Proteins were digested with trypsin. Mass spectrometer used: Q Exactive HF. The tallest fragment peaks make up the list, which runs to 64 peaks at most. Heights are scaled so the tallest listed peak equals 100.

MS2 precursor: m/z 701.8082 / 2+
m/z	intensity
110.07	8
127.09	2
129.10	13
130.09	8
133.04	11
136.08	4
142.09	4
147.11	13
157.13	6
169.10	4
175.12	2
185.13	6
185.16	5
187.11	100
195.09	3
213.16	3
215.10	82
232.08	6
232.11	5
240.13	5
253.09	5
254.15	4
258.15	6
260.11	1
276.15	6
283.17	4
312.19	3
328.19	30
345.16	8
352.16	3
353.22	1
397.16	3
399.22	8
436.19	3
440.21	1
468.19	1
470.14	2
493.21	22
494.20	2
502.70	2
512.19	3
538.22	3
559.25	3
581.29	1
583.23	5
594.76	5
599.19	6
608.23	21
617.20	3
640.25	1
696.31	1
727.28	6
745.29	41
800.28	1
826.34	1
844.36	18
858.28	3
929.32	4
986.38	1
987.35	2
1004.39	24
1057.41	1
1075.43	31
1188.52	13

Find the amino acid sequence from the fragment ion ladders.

Precursor at m/z 701.8082 and 2+, hence neutral mass 1401.602 Da.

The y-ion series, read from the C-terminus, with a start of 19.018 (water plus a proton):
y1 147.11: +128.09 = K
y2 276.15: +129.04 = E
y3 436.19: +160.04 = C(+57.02)
y4 493.21: +57.02 = G
y5 608.23: +115.02 = D
y6 745.29: +137.06 = H
y7 844.36: +99.07 = V
y8 1004.39: +160.03 = C(+57.02)
y9 1075.43: +71.04 = A
y10 1188.52: +113.09 = L/I
Going from the last y ion to the whole peptide (MH+): 214.09 = a gap that may be D + V (this step gives no order)

b ions, from the N-terminus, starting at a proton (1.007):
b2 215.10: +214.09 = a gap that may be D + V (this step gives no order)
b3 328.19: +113.09 = L/I
b4 399.22: +71.03 = A
b5 559.25: +160.03 = C(+57.02)

What the steps support is [214.09 Da]LAC(cam)VHDGC(cam)EK; they leave the rest open. Mass does not tell L from I, so L stands for either.

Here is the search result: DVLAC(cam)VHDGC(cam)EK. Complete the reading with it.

DV weighs 214.095, for the gap of 214.09.
The peptide's calculated mass is 1401.602 Da.

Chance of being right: 99%
Interpreted peaks:
187.11: a2
215.10: b2
745.29: y6
1075.43: y9
328.19: b3
1004.39: y8
493.21: y4
608.23: y5
844.36: y7
1188.52: y10
129.10: y1-H2O
147.11: y1
133.04: imm(C(cam))
399.22: b4
110.07: imm(H)
130.09: y1-NH3
345.16: int(LAC(cam))
232.08: int(AC(cam))
258.15: y2-H2O
157.13: int(LA-CO)
276.15: y2
185.13: int(LA)
727.28: y6-H2O
253.09: int(HD)
232.11: int(C(cam)V-CO)
185.16: int(VL-CO)
594.76: y10++
512.19: int(C(cam)VHD)
397.16: int(C(cam)VH)
538.22: y9++
352.16: int(VHD)
436.19: y3
559.25: b5
213.16: int(VL)
502.70: y8++
470.14: int(HDGC(cam))
986.38: y8-H2O
260.11: int(C(cam)V)